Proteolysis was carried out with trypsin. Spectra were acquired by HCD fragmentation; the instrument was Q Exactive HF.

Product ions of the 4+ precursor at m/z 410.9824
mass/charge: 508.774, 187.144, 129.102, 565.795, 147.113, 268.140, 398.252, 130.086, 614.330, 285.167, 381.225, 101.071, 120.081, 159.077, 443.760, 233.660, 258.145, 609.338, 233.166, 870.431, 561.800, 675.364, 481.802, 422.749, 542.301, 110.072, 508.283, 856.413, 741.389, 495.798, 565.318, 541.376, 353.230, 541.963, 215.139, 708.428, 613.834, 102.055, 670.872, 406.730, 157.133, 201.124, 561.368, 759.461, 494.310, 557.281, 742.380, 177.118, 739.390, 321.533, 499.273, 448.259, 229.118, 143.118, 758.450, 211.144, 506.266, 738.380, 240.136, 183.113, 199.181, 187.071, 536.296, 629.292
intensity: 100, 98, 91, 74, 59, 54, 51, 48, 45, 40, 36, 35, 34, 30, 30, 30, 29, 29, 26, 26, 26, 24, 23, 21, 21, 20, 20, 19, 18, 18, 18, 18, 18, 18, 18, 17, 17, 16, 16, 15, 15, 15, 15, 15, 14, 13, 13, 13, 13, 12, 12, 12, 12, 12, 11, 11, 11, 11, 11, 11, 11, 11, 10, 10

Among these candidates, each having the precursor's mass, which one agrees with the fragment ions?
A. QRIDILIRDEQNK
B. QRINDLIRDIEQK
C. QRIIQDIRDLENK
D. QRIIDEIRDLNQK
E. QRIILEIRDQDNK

Choice D, QRIIDEIRDLNQK.

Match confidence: high
Peak assignments:
* 129.102 = y1-H2O
* 565.795 = y9²⁺
* 147.113 = y1
* 268.140 = b2-NH3
* 398.252 = b3
* 130.086 = y1-NH3
* 285.167 = b2
* 381.225 = b3-NH3
* 101.071 = a1
* 443.760 = y7²⁺
* 258.145 = y2-NH3
* 609.338 = b5-NH3
* 561.800 = b9-NH3²⁺
* 675.364 = b11-NH3²⁺
* 508.283 = y8²⁺
* 102.055 = imm. E
* 406.730 = precursor-NH3⁴⁺
* 494.310 = b4-NH3
* 557.281 = y9-NH3²⁺
* 739.390 = b12-NH3²⁺
* 499.273 = y8-H2O²⁺
* 738.380 = b6-NH3